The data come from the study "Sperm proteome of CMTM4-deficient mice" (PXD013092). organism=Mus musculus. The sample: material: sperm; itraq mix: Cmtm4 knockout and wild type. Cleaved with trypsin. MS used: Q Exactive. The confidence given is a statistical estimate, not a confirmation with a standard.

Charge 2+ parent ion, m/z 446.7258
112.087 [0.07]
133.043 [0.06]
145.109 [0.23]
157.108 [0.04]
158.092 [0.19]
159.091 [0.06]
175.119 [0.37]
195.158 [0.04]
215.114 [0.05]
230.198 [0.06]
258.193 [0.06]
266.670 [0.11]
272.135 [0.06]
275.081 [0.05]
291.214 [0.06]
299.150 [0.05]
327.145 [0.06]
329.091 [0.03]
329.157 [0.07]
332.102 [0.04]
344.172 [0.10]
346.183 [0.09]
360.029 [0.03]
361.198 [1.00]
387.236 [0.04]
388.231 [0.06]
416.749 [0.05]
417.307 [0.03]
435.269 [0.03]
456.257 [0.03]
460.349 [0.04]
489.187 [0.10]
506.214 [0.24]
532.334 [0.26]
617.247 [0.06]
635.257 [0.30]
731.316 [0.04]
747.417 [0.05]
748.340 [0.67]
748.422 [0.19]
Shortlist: {"[+144.1021]-LEC[+57.0215]GGGR": "firm, 98%"}
Calculated mass: 891.4354 Da
Share of listed intensity explained: 42%
Backbone bonds with an ion: 4 of 6
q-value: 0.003
Observed mass: 891.437 Da
Order taken from the database: none
Assignments:
175.119  y1 +R
346.183  y4 +GGG
506.214  y5 +C[+57.0215]
635.257  y6 +E
258.193  b1 +[+144.1021]-L
387.236  b2 +E
157.108  y1-H2O
158.092  y1-NH3
215.114  y2-NH3
272.135  y3-NH3
329.157  y4-NH3
489.187  y5-NH3
617.247  y6-H2O
230.198  a1
275.081  int(C[+57.0215]GG)
332.102  int(C[+57.0215]GGG)
112.087  immonium R-NH3
133.043  immonium C(cam)
145.109  tag ion